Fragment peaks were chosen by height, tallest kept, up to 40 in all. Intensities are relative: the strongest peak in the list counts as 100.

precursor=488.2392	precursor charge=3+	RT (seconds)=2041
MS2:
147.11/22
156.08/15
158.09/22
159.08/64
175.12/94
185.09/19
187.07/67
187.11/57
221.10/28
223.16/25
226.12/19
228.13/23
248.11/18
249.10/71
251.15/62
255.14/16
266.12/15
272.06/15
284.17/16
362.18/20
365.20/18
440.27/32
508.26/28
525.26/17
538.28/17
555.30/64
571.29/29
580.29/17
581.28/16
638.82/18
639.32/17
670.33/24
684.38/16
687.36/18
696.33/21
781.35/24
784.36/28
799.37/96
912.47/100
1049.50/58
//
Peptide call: ADVQHLEDDRHK
Probability correct: 99%
Lower-ranked matches: nothing close
Modifications: none | Error: -0.2 ppm | Explained intensity: 59% | Bond coverage: 10 of 11 | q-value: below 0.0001 | Precursor neutral mass: 1461.696 Da | Order taken from the database: V3-Q4
Ions assigned: y7 912.47 | y6 799.37 | b2 187.07 | y4 555.30 | a2 159.08 | internal HL 251.15 | y8 1049.50 | y3 440.27 | internal HL-28 223.16 | y6-18 781.35 | y5 670.33 | internal VQ 228.13 | y1 147.11 | y11(2+) 696.33 | y10(2+) 638.82 | y8(2+) 525.26 | y9-18(2+) 580.29 | y4-17 538.28 | y2 284.17 | b10-18(2+) 581.28 | internal QH 266.12

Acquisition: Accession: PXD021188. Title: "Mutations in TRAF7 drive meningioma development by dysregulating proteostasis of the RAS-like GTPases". Species sampled: Homo sapiens. Experimental condition: material: primary meningeal cells; extract: tryptic digest, total proteome. The proteins underwent trypsin digestion. The instrument used was Q Exactive HF.